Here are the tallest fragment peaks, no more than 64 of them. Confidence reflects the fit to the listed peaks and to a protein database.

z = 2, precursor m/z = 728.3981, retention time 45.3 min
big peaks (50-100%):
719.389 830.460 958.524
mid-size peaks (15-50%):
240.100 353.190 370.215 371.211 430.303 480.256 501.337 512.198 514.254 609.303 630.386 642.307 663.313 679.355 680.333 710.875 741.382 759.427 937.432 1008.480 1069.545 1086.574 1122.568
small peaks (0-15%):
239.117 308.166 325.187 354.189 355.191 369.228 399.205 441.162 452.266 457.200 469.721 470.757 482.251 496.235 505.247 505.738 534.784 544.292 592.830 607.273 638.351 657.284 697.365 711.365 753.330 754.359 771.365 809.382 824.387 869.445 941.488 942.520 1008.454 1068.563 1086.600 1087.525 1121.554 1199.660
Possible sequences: {"QQLQQAEEALVAK": "very high, 99%"}
Mods: none; Calculated mass: 1454.7729 Da; Error: +6.0 ppm; Intensity explained: 63%; Protein: NF-kappa-B essential modulator (IKBKG, Q9Y6K9); Residues: 265-277; Measured neutral mass: 1454.782 Da; Residues the ladder does not order: L10-K13
Fragment ions:
y4	430.303
y5	501.337
y6	630.386
y7	759.427
y8	830.460
y9	958.524
y10	1086.574
y11	1199.660
b3	370.215
b6	697.365
y7-H2O²⁺	371.211
y9-NH3	941.488
y9-H2O²⁺	470.757
y10-H2O	1068.563
y10-NH3	1069.545
y10-H2O²⁺	534.784
b2-H2O	239.117
b2-NH3	240.100
b4-H2O	480.256
b5-NH3	609.303
b6-H2O	679.355
b6-NH3	680.333
b7-NH3	809.382
b8-H2O	937.432
b9-H2O	1008.480
b10-H2O	1121.554
p-H2O²⁺	719.389

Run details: Sample species: Homo sapiens. The sample: material: cerebral cortex; clinical group: Alzheimer disease; extract: sarkosyl-insoluble fraction. Digested with trypsin. Spectrometer: timsTOF Pro.